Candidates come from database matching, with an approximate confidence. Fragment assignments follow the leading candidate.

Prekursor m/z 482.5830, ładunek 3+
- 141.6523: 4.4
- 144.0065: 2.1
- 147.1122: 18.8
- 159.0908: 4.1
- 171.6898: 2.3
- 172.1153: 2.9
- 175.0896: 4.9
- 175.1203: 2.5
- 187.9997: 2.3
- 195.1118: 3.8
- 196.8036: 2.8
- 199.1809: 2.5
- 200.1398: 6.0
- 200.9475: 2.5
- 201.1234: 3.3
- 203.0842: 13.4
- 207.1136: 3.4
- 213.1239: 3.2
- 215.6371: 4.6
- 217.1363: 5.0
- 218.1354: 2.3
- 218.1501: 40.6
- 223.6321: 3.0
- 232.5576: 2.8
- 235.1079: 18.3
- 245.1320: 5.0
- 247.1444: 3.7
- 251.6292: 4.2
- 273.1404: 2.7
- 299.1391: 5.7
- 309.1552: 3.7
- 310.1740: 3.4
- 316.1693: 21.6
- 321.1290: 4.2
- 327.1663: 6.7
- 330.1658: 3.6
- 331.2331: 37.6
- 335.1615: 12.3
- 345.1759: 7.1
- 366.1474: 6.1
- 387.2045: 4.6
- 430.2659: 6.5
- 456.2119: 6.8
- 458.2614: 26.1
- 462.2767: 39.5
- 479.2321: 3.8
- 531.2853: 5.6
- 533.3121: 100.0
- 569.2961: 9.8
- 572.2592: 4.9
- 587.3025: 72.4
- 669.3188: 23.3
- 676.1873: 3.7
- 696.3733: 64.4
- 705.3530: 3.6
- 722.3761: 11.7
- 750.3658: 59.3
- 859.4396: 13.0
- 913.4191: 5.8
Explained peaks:
y5: 533.3121
b5: 587.3025
y6: 696.3733
b6: 750.3658
y2: 218.1501
y4: 462.2767
y3: 331.2331
b4: 458.2614
internal AML: 316.1693
y1: 147.1122
internal YA: 235.1079
internal AM: 203.0842
y7: 859.4396
a6: 722.3761
b5-H2O: 569.2961
b3: 345.1759
b3-H2O: 327.1663
a4: 430.2659
internal YAM: 366.1474
y2-H2O: 200.1398
b7: 913.4191
internal ML: 245.1320
internal ML-CO: 217.1363
internal AM-CO: 175.0896
internal AMLA: 387.2045
internal YAML: 479.2321
internal SEI: 330.1658
internal YA-CO: 207.1136
y2-NH3: 201.1234
Best candidate: KSEIEYYAMLAK [almost certain, 99%]
Molecular formula: C66H104N14O20S; Calculated mass: 1444.7272 Da; Error: -0.0 ppm; Intensity explained: 82%; Backbone bonds with an ion: 9 of 11; From protein: Large ribosomal subunit protein eL30 (RPL30, P62888); Position in protein: 57-68; Observed mass: 1444.727 Da; Order taken from the database: K1-E3

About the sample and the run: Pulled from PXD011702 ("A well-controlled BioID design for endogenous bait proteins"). Taxon: Homo sapiens. Sample details: strain: HCT116; material: cells; treatment: doxorubicin and biotin; dose: doxorubicin 1 µM; biotin 50 µM; time: 24 h; medium: McCoy's 5A with dialyzed FBS; extract: streptavidin enrichment of biotinylated proteins. The sample was digested using trypsin. MS/MS acquired on Q Exactive. Processing: isotope clusters collapsed and converted to charge 1; other peaks left as measured.